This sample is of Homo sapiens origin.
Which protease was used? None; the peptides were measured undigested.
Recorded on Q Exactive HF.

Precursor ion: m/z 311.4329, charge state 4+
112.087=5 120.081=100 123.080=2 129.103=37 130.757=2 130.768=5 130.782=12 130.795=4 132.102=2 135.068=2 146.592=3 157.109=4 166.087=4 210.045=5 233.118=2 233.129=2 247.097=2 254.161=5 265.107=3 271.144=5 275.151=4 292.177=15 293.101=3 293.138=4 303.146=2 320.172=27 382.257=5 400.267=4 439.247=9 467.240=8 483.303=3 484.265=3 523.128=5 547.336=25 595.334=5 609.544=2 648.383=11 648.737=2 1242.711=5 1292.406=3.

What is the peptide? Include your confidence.
RYFKTPRKF
P(correct): 99%

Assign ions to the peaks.
y1 166.087 | y4 547.336 | y5 648.383 | b2 320.172 | b3 467.240 | b4 595.334 | b2-NH3 303.146 | a2 292.177 | a3 439.247 | precursor 1242.711 | internal-PR 254.161 | internal-PRK 382.257 | internal-KTPR 483.303 | R-NH3 immonium 112.087 | F immonium 120.081

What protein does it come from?
Cip1-interacting zinc finger protein (CIZ1, Q9ULV3), residues 692 to 700.

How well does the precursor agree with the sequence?
The deviation from the calculated m/z of 311.4331 is -0.7 ppm.